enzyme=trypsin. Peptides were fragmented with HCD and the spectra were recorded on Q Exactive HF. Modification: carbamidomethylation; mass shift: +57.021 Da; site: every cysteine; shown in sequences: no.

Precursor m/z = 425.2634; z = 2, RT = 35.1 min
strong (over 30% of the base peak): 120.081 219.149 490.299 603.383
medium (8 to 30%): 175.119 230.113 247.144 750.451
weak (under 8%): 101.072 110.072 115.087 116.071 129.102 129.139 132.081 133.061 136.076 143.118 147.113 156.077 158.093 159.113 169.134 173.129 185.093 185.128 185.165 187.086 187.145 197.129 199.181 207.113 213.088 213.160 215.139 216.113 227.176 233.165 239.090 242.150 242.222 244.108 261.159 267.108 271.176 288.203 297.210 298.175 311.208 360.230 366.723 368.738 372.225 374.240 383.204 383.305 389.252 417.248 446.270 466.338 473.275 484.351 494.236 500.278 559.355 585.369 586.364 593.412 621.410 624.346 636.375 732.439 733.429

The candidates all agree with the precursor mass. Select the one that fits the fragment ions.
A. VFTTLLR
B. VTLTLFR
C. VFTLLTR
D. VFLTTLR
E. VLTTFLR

Answer: D, VFLTTLR.

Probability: 99%
Identified fragments:
120.081 Imm-F
603.383 y5
219.149 a2
490.299 y4
750.451 y6
247.144 b2
175.119 y1
233.165 FL-CO internal
389.252 y3
585.369 y5-H2O
261.159 FL internal
187.145 LT-CO internal
271.176 y2-NH3
215.139 LT internal
158.093 y1-NH3
372.225 y3-NH3
366.723 y6-H2O++
288.203 y2
197.129 LT-H2O internal
732.439 y6-H2O
473.275 y4-NH3
733.429 y6-NH3
360.230 b3